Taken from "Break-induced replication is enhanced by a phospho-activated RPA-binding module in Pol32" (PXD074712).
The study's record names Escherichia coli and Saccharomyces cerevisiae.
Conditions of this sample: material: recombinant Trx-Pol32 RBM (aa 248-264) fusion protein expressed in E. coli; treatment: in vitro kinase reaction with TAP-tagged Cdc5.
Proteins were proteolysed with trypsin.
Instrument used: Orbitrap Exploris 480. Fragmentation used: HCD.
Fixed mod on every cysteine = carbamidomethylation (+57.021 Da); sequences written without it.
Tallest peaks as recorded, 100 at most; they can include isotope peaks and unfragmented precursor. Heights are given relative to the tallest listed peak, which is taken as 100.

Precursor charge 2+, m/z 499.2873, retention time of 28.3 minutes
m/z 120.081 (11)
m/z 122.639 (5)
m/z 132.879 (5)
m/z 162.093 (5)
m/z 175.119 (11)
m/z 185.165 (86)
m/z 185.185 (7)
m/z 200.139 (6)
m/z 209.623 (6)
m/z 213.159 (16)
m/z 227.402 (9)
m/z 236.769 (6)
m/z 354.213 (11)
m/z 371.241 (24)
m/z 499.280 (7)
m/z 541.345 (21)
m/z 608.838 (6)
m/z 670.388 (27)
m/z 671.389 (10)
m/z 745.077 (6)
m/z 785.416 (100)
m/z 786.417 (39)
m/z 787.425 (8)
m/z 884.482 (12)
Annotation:
y1 175.119
a2 185.165
b2 213.159
y3-17 354.213
y3 371.241
y5 541.345
y6 670.388
y6 iso1 671.389
y7 785.416
y7 iso1 786.417
y7 iso2 787.425
y8 884.482
Sequences that fit:
- LVDEGIPVR (prob. 99%)
Mods: none | Matched intensity: 82% | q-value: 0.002 | Protein: 2-oxoglutarate dehydrogenase E1 component (sucA, P0AFG5) | Residues: 604-612 | Termini: one end was not made by the enzyme